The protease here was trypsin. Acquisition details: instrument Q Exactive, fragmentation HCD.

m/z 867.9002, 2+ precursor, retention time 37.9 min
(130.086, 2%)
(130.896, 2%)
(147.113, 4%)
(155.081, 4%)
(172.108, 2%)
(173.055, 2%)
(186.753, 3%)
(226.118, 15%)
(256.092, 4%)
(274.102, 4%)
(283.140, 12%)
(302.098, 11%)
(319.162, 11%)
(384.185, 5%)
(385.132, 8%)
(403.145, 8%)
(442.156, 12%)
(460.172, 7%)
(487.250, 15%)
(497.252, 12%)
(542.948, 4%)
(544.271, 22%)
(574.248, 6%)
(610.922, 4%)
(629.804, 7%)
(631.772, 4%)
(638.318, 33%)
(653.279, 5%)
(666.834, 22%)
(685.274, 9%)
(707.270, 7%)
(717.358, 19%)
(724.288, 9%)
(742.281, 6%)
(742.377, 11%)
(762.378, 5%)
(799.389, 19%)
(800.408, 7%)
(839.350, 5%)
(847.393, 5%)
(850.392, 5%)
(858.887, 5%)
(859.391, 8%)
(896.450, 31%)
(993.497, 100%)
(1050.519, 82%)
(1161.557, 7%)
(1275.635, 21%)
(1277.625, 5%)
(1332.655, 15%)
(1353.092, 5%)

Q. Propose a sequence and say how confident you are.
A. {"N(+0.98)GETGPQGPPGPTGPAGDK": "98%"}

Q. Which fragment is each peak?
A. y(11) 993.497; y(12) 1050.519; y(14)(2+) 638.318; y(10) 896.450; y(6) 544.271; y(15)(2+) 666.834; y(14) 1275.635; y(9) 799.389; y(16)(2+) 717.358; y(5) 487.250; y(15) 1332.655; internal PQ 226.118; y(11)(2+) 497.252; internal GPQ 283.140; b(5)-H2O 442.156; b(3) 302.098; y(8) 742.377; y(3) 319.162; b(8)-H2O 724.288; b(7) 685.274; parent-NH3(2+) 859.391; b(4) 403.145; b(4)-H2O 385.132; y(13)-NH3 1161.557; b(5) 460.172; y(14)-NH3(2+) 629.804; internal TGPQ 384.185; b(9) 839.350; parent-H2O(2+) 858.887; y(1) 147.113; a(3) 274.102; internal GP 155.081; y(1)-NH3 130.086; b(2) 173.055